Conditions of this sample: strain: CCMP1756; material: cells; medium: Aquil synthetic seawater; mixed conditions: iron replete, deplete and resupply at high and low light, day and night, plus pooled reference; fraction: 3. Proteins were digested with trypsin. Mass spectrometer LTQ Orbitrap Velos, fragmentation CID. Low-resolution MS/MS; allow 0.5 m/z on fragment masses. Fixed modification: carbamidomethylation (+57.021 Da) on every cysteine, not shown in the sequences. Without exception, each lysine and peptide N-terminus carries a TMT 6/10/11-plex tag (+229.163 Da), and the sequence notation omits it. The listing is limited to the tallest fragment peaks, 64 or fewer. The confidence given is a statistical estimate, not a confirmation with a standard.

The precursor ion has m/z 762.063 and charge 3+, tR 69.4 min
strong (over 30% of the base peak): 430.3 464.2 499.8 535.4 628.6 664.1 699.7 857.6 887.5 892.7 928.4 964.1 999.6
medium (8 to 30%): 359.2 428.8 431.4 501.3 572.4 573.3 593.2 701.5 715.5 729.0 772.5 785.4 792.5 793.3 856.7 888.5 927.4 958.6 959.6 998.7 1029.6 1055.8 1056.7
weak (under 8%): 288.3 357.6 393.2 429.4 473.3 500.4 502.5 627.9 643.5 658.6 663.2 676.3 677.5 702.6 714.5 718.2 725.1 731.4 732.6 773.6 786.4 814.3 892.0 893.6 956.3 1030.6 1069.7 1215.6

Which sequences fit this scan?
#1 AAEAAAAAAAADAAADAEAAAALR (prob. 0.99)

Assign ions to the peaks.
288.3	y2
359.2	y3
428.8	b8++
430.3	y4
431.4	y4 isotope
473.3	a3
499.8	b10++
501.3	y5 or b3
535.4	b11++
572.4	y6 or b4
593.2	b12++
628.6	b13++
643.5	b5
664.1	b14++
699.7	b15++
701.5	y7
702.6	y7 isotope
714.5	b6
772.5	y8
773.6	y8 isotope
785.4	b7
792.5	b17++
887.5	y9
888.5	y9 isotope
892.7	y21++ or b19++
927.4	b9
928.4	b20++
958.6	y10
959.6	y10 isotope
998.7	b10 or b22++
1029.6	y11
1030.6	y11 isotope
1055.8	b23++
1069.7	b11
1215.6	y13